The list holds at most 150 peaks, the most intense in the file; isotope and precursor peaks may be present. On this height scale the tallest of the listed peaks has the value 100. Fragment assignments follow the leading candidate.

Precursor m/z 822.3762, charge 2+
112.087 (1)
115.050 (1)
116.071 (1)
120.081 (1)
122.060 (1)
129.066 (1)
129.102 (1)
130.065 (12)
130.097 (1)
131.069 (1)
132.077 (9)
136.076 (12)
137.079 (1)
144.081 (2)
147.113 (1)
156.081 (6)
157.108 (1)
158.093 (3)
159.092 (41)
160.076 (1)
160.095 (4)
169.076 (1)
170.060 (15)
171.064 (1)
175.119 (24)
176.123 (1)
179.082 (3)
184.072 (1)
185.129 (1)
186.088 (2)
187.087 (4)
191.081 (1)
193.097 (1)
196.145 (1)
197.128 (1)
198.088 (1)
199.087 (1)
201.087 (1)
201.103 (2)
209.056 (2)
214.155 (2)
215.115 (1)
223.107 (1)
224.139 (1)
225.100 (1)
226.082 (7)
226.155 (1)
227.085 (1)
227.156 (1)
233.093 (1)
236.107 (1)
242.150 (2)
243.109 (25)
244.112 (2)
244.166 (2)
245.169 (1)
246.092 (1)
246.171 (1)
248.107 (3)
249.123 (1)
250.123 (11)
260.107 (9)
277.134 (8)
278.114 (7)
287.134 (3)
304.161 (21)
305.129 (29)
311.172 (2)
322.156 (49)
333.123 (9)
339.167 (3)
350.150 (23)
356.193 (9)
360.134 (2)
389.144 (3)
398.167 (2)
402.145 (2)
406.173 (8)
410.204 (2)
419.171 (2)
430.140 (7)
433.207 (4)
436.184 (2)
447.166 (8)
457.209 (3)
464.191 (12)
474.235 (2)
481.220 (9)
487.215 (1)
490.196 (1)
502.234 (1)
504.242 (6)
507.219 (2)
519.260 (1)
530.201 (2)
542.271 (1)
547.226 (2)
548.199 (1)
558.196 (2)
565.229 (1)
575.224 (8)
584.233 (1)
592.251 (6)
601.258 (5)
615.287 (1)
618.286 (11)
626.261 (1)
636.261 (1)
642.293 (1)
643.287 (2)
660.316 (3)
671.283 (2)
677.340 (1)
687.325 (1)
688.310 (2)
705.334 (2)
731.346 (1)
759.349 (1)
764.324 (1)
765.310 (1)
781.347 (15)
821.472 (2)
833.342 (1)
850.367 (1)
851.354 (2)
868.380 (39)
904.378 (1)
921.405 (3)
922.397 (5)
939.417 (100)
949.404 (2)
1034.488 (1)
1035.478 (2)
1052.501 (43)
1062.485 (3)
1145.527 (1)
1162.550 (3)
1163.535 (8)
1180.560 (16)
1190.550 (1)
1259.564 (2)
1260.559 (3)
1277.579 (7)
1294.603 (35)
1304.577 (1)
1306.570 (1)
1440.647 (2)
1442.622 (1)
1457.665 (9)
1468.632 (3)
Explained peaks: 175.119 is y1, 304.161 is y2, 433.207 is y3, 504.242 is y4, 618.286 is y5, 781.347 is y6, 868.380 is y7, 939.417 is y8, 1052.501 is y9, 1180.560 is y10, 1294.603 is y11, 1457.665 is y12, 350.150 is b2, 464.191 is b3, 592.251 is b4, 705.334 is b5, 157.108 is y1-H2O, 158.093 is y1-NH3, 287.134 is y2-NH3, 487.215 is y4-NH3, 601.258 is y5-NH3, 764.324 is y6-NH3, 850.367 is y7-H2O, 851.354 is y7-NH3, 921.405 is y8-H2O, 922.397 is y8-NH3, 1034.488 is y9-H2O, 1035.478 is y9-NH3, 1162.550 is y10-H2O, 1163.535 is y10-NH3, 1277.579 is y11-NH3, 1440.647 is y12-NH3, 447.166 is b3-NH3, 575.224 is b4-NH3, 687.325 is b5-H2O, 688.310 is b5-NH3, 759.349 is b6-NH3, 322.156 is a2, 677.340 is a5, 185.129 is internal IA, 186.088 is internal NA, 201.087 is internal AE, 214.155 is internal QI-CO, 215.115 is internal NQ-CO, 242.150 is internal QI, 243.109 is internal NQ, 278.114 is internal YN, 356.193 is internal NQI, 406.173 is internal YNQ, 436.184 is internal ASYN, 519.260 is internal YNQI, 112.087 is R-NH3 immonium, 136.076 is Y immonium, 159.092 is W immonium, 137.079 is Y immonium iso1, 160.095 is W immonium iso1, 176.123 is y1 iso1, 244.112 is internal NQ iso1
First choice: WYNQIASYNAEER (99%)
Mods: none
Molecular formula: C73H102N20O24
Theoretical neutral mass: 1642.7376 Da
Explained intensity: 71%
Cleavages seen: 12 of 12
From protein: Elongation factor 1-beta' (LOC118271654, A0A2H1WH12)
Order taken from the database: none

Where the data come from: The study covers Spodoptera frugiperda and Trichoplusia ni. The sample: strain: Sf21; material: cells; extract: tryptic peptides, high pH reversed-phase prefractionated; method: MaxQuant Andromeda peak list, HCD FTMS. Cleavage enzyme: trypsin. Peaks come from MaxQuant's processed lists, in which most multiply charged fragments are given as 1+.